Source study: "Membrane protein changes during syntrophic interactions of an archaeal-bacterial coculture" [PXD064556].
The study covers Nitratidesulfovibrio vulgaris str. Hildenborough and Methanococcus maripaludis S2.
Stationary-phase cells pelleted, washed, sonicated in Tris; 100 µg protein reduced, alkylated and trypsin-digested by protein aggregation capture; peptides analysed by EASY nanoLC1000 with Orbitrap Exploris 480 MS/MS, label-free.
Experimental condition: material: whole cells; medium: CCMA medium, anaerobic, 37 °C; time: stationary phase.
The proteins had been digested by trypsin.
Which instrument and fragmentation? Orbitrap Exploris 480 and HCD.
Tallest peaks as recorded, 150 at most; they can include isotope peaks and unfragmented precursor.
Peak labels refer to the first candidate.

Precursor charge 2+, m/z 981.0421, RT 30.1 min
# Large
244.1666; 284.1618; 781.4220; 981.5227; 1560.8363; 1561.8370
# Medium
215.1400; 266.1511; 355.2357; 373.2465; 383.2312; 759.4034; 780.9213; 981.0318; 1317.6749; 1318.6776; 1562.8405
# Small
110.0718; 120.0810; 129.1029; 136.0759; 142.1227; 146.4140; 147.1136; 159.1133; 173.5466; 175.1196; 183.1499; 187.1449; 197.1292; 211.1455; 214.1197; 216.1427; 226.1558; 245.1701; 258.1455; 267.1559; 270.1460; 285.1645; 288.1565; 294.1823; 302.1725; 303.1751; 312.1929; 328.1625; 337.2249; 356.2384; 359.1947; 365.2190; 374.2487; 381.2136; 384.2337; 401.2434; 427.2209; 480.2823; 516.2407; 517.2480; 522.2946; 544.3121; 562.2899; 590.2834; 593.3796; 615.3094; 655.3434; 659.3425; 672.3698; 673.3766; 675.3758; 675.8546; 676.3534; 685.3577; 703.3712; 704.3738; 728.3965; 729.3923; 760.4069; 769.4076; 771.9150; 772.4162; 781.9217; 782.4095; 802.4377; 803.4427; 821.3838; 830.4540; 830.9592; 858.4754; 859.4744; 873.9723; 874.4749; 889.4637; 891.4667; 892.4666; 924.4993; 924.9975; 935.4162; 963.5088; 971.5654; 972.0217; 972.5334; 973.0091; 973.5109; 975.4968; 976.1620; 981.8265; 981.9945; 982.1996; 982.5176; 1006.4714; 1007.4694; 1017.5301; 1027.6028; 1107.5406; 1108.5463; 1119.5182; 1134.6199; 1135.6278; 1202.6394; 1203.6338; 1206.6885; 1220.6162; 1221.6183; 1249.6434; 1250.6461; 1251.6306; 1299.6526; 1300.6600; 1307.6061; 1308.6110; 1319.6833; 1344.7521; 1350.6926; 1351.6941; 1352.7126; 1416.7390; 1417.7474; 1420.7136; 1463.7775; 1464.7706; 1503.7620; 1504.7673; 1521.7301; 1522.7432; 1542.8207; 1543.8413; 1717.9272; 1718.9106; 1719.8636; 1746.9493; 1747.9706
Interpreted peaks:
mz,ion
147.1136,y1 +K
244.1666,y2 +P
359.1947,y3 +D
544.3121,y5 +GK
672.3698,y6 +Q
759.4034,y7 +S
858.4754,y8 +V
971.5654,y9 +L
1134.6199,y10 +Y
1249.6434,y11 +D
1350.6926,y12 +T
675.8546,y12^2+
1463.7775,y13 +L
1560.8363,y14 +P
780.9213,y14^2+
830.4540,y15^2+ +V
1746.9493,y16 +S
873.9723,y16^2+
924.4993,y17^2+ +T
215.1400,b2 +IT
302.1725,b3 +S
401.2434,b4 +V
1717.9272,b16
129.1029,y1-18
226.1558,y2-18
655.3434,y6-17
1542.8207,y14-18
771.9150,y14-18^2+
772.4162,y14-17^2+
197.1292,b2-18
284.1618,b3-18
383.2312,b4-18
480.2823,b5-18
187.1449,a2
373.2465,a4
972.5334,precursor-17^2+
981.0318,precursor^2+
183.1499,int(PL-28)
211.1455,int(PL)
270.1460,int(TSV-18)
288.1565,int(TSV)
294.1823,int(PLT-18)
312.1929,int(PLT)
427.2209,int(PLTD)
590.2834,int(PLTDY)
703.3712,int(PLTDYL)
136.0759,imm Y
216.1427,b2 isotope
245.1701,y2 isotope
285.1645,b3-18 isotope
303.1751,b3 isotope
374.2487,a4 isotope
384.2337,b4-18 isotope
673.3766,y6 isotope
676.3534,y12^2+ isotope
704.3738,int(PLTDYL) isotope
760.4069,y7 isotope
781.4220,y14^2+ isotope
781.9217,y14^2+ 2nd isotope
830.9592,y15^2+ isotope
859.4744,y8 isotope
874.4749,y16^2+ isotope
924.9975,y17^2+ isotope
1135.6278,y10 isotope
1250.6461,y11 isotope
1351.6941,y12 isotope
1464.7706,y13 isotope
1561.8370,y14 isotope
1562.8405,y14 2nd isotope
Top hit: ITSVPLTDYLVSQGKDPK
Reliability: very strong
Mods: none; Mass error: +9.1 ppm; Explained intensity: 63%; Cleavages seen: 16 of 17; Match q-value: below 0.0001; Species: Nitratidesulfovibrio vulgaris; Measured neutral mass: 1960.070 Da